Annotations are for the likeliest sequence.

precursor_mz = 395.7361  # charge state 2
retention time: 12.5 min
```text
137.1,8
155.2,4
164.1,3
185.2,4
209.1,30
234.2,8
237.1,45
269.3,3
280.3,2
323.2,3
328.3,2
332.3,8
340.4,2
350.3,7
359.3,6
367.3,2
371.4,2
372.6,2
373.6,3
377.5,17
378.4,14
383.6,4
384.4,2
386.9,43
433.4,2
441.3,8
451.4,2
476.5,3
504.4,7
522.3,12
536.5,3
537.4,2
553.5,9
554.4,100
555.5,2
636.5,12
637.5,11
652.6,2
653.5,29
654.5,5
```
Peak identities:
- 155.2: y1 +K(+8)
- 269.3: y2 +N
- 340.4: y3 +A
- 441.3: y4 +T
- 554.4: y5 +I
- 653.5: y6 +V
- 237.1: b2 +HV
- 350.3: b3 +I
- 451.4: b4 +T
- 522.3: b5 +A
- 323.2: y3-NH3
- 332.3: b3-H2O
- 433.4: b4-H2O
- 504.4: b5-H2O
- 209.1: a2
- 636.5: b6 or y6-NH3
- 386.9: prec-H2O++
- 555.5: y5 iso1
- 654.5: y6 iso1
Candidate: HVITANK(+8)
Estimated probability: 99%
Modifications: a heavy SILAC label on K7; Molecular formula: C28[13C]6H59N9[15N]2O10; Calculated monoisotopic mass: 789.4588 Da; Error: -1.5 ppm; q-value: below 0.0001; Organism: Staphylococcus aureus; Measured neutral mass: 789.458 Da; Order not fixed by the main ion series: none

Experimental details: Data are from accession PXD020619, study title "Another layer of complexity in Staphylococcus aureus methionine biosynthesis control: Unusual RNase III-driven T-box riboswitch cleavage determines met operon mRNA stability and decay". Taxonomy: Staphylococcus aureus subsp. aureus str. Newman. Digestion of the proteins employed trypsin. Fragmentation was done with CID. Low-resolution MS/MS; allow 0.5 m/z on fragment masses.